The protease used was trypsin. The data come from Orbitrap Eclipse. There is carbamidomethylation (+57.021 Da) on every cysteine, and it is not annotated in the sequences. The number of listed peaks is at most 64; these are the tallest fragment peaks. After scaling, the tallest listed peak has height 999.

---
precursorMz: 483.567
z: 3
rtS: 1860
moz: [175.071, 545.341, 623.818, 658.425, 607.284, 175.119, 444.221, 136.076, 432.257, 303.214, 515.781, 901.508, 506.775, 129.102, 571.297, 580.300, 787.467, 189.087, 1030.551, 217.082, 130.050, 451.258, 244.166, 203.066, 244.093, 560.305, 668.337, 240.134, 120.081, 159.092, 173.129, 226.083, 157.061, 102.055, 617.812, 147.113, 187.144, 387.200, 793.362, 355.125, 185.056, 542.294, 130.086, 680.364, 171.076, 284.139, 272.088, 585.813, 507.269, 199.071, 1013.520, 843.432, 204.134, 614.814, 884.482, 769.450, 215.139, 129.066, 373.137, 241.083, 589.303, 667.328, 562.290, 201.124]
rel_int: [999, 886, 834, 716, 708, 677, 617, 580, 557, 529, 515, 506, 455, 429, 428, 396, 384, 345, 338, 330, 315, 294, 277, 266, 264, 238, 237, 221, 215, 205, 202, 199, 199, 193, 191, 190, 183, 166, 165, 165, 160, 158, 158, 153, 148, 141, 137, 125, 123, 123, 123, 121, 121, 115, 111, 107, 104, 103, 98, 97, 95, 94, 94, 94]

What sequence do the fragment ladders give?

At charge 3+, a precursor m/z of 483.567 gives a neutral mass of 1447.679 Da.

Starting from water plus a proton (19.018), the y series reads from the C-terminus:
y1 175.119: +156.101 = R
y2 303.214: +128.095 = K
y3 432.257: +129.043 = E
y4 545.341: +113.084 = L/I
y5 658.425: +113.084 = L/I
y6 787.467: +129.042 = E
y7 901.508: +114.041 = N
y8 1030.551: +129.043 = E
End of the y ladder to MH+: 418.14 = an open gap

So far the sequence reads <gap 418.14>ENELLEKR, with masses in place of the unread parts. Mass does not tell L from I, so L stands for either.

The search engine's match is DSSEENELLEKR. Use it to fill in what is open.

418.14 = DSSE (calculated 418.134)
Peptide mass: 1447.679 Da (calculated).

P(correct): 0.99
Assigned peaks: 175.071 = a2; 545.341 = y4; 623.818 = y10²⁺; 658.425 = y5; 175.119 = y1; 432.257 = y3; 303.214 = y2; 515.781 = y8²⁺; 901.508 = y7; 506.775 = y8-H2O²⁺; 571.297 = y9-H2O²⁺; 580.300 = y9²⁺; 787.467 = y6; 189.087 = internal SE-CO; 1030.551 = y8; 217.082 = internal SE; 451.258 = y7²⁺; 203.066 = b2; 244.093 = internal EN; 226.083 = internal EN-H2O; 102.055 = E immonium; 355.125 = internal EEN-H2O; 185.056 = b2-H2O; 272.088 = b3-H2O; 507.269 = y8-NH3²⁺; 199.071 = internal SE-H2O; 1013.520 = y8-NH3; 614.814 = y10-H2O²⁺; 884.482 = y7-NH3; 769.450 = y6-H2O; 373.137 = internal EEN; 667.328 = y11²⁺
Further peaks fit a co-eluting peptide: KVSSASPWYGPDR (3+), giving 387.200 = y3; 444.221 = y4; 560.305 = b6; 607.284 = y5; 793.362 = y6; 843.432 = b8